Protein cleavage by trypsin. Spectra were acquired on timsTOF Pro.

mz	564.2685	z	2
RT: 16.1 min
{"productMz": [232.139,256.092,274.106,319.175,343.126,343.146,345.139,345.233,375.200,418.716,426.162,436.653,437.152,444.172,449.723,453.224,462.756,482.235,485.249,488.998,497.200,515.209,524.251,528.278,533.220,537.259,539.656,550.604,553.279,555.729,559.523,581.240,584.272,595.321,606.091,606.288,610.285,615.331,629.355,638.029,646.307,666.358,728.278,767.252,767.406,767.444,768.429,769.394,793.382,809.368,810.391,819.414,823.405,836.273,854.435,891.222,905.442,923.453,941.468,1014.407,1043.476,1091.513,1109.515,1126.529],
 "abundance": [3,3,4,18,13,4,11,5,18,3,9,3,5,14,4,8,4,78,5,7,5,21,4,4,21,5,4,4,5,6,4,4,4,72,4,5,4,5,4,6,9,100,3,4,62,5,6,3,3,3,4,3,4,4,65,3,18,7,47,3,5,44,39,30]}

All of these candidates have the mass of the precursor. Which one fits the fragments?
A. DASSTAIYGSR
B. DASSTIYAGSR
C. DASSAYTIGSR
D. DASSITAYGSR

DASSTAIYGSR (A). A count of matched b and y ions gives 11 for A, 8 for B, 6 for C and 9 for D.

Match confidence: secure
Annotation:
256.092	b3-H2O
274.106	b3
319.175	y3
343.126	b4-H2O
375.200	y7-H2O++
418.716	y8-H2O++
444.172	b5-H2O
482.235	y4
515.209	b6-H2O
533.220	b6
595.321	y5
646.307	b7
666.358	y6
767.406	y7
809.368	b8
854.435	y8
923.453	y9-H2O
941.468	y9